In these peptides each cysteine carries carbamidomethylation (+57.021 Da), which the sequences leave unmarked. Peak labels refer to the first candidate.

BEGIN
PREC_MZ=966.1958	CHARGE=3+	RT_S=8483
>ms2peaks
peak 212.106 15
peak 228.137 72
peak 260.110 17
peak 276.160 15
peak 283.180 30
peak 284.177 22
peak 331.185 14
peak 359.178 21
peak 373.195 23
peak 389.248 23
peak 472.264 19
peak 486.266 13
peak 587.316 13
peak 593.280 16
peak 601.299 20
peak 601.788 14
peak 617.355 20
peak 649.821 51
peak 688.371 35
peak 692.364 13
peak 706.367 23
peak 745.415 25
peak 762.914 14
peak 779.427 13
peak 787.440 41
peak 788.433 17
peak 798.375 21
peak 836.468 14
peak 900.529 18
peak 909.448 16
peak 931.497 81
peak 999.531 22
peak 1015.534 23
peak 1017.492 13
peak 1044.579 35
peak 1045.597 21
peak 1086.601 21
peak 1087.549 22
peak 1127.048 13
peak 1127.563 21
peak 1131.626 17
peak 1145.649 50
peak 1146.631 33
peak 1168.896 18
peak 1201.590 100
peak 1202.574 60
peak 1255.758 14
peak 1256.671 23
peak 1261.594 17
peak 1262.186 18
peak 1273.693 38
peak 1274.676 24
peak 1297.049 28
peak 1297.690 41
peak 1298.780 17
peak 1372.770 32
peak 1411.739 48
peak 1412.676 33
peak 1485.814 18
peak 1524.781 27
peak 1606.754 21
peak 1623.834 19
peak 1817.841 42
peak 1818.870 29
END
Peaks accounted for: 276.160 -> y2; 389.248 -> y3; 617.355 -> y5; 745.415 -> y6; 931.497 -> y7; 1044.579 -> y8; 1145.649 -> y9; 1273.693 -> y10; 1372.770 -> y11; 1485.814 -> y12; 779.427 -> b7; 836.468 -> b8; 999.531 -> b9; 1201.590 -> b11; 601.299 -> b11^2; 649.821 -> b12^2; 1411.739 -> b13; 706.367 -> b13^2; 1524.781 -> b14; 762.914 -> b14^2; 1623.834 -> b15; 1256.671 -> y10-NH3
Best match: LAIIHCAGYSDPILVQTLWQDIIEK
Chance of being right: 90%
Runners-up: n/a
Theoretical neutral mass: 2895.5205 Da; Mass error: +15.6 ppm; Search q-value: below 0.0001; Protein's organism: Homo sapiens; Observed mass: 2895.566 Da; Order taken from the database: L1-A7, S10-D11, D21-I22, E24-K25

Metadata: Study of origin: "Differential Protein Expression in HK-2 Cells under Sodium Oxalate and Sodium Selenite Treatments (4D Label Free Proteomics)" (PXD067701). The origin of the sample is Homo sapiens. Digestion of the proteins employed trypsin. Fragmentation: HCD; instrument: Q Exactive.